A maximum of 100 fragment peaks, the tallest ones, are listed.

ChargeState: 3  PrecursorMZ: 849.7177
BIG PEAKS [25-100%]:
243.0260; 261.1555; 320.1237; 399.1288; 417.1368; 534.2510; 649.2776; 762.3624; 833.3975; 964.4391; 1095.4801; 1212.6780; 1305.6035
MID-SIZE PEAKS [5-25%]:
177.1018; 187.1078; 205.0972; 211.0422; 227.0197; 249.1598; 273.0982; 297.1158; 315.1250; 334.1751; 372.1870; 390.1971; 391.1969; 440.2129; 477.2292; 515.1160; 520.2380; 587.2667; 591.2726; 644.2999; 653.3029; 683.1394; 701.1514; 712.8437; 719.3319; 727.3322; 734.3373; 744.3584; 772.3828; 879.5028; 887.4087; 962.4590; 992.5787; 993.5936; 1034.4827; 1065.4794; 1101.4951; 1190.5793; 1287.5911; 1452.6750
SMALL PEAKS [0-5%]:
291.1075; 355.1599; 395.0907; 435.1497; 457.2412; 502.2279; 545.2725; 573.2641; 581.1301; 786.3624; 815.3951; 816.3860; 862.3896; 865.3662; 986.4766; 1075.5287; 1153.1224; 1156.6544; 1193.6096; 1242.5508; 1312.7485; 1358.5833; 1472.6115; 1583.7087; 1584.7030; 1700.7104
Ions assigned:
ion	m/z
a2	177.1018
b2	205.0972
y2	261.1555
b3	320.1237
y3-18	372.1870
y3	390.1971
y4	477.2292
b5-18	502.2279
b5	520.2380
y5	534.2510
b6-18	573.2641
b11-17^2	587.2667
b6	591.2726
b12-18^2	644.2999
y6	649.2776
b12^2	653.3029
b7	719.3319
y7-18	744.3584
y7	762.3624
y8-18	815.3951
y8	833.3975
b9	962.4590
y9	964.4391
b10	1075.5287
y10	1095.4801
b11	1190.5793
y11	1242.5508
b12-18	1287.5911
b12	1305.6035
b13	1452.6750
y13	1472.6115
b14	1583.7087
b14 isotope	1584.7030
y15	1700.7104
Proposed sequence: GFDVTAQKDIDDFMMALDGSENK - 99%
Modified residues: none
Calculated monoisotopic mass: 2546.1305 Da
Precursor error: +0.3 ppm
Share of listed intensity explained: 63%
Cleavages seen: 19 of 22
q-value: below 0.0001
Source protein: Enolase (enol-1, Q27527)
Residues whose order the peaks leave open: G1-F2, V4-T5, N22-K23

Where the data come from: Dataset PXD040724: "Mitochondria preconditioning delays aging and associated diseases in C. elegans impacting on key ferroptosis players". The sample was taken from Caenorhabditis elegans. Conditions of this sample: material: whole worms; extract: tryptic digest of worm lysate. The enzyme used for digestion was trypsin. Data were collected on Q Exactive.